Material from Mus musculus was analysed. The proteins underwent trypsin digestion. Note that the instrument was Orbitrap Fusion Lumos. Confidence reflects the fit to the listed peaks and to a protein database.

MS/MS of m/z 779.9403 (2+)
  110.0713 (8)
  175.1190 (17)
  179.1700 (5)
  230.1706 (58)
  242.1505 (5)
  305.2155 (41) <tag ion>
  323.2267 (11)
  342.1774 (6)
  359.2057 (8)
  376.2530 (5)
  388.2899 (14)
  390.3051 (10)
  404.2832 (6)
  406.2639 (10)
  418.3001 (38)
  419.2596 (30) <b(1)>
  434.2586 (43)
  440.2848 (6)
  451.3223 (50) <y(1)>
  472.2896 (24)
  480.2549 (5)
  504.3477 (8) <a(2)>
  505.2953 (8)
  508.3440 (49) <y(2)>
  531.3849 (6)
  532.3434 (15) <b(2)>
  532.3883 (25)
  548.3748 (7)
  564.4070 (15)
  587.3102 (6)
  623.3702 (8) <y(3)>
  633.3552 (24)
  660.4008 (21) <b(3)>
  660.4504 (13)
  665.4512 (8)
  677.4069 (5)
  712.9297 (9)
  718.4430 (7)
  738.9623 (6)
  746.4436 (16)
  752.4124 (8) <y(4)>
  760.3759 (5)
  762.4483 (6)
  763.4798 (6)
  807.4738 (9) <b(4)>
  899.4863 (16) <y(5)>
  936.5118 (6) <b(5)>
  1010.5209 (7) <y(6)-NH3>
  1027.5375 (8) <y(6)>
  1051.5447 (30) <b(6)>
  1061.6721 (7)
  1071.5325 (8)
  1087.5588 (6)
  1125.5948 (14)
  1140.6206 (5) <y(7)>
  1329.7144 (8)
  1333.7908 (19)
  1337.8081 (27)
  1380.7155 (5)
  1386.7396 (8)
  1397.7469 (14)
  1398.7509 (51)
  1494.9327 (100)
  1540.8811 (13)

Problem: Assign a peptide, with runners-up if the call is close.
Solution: [TMTpro]-NLQFEDGK[TMTpro] - 0.99

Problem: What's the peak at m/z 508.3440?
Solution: The peak at m/z 508.3440 is y(2): the last 2 residues (GK), charge 1+.

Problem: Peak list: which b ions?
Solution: b1, b2, b3, b4, b5 and b6.

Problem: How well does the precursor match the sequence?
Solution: The error is +0.8 ppm, given a calculated m/z of 779.9397.

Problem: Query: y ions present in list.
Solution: y1, y2, y3, y4, y5, y6 and y7.